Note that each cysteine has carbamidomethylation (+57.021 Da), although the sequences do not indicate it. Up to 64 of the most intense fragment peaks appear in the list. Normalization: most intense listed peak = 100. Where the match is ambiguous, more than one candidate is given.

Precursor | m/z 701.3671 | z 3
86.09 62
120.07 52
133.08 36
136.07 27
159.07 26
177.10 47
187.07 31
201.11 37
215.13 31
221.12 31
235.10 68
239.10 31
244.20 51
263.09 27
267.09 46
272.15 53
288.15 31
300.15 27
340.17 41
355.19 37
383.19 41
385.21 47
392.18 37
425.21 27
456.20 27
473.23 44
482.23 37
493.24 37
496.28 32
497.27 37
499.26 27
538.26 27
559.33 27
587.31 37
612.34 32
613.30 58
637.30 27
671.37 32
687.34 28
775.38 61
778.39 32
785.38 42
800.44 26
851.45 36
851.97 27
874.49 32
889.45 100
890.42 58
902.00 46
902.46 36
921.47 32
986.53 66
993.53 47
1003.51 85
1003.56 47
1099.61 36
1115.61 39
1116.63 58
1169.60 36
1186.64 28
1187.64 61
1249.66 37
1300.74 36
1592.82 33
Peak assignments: y4 499.26, y5 612.34, y7 890.42, y8 1003.51, y10 1187.64, y11 1300.74, y15++ 851.45, y16++ 902.00, b2 187.07, b10 986.53, b11 1099.61, y4-NH3 482.23, y10-H2O 1169.60, b4-H2O 383.19, b5-H2O 496.28
Proposed sequence: ADLTLNSSLAILN[+0.9840]YLNTHK [likely] / ADLTLN[+0.9840]SSLAILNYLNTHK [unlikely]

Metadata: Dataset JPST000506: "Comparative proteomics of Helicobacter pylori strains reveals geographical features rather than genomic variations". Recorded for this sample: organism: Helicobacter pylori. The proteins were cleaved with trypsin.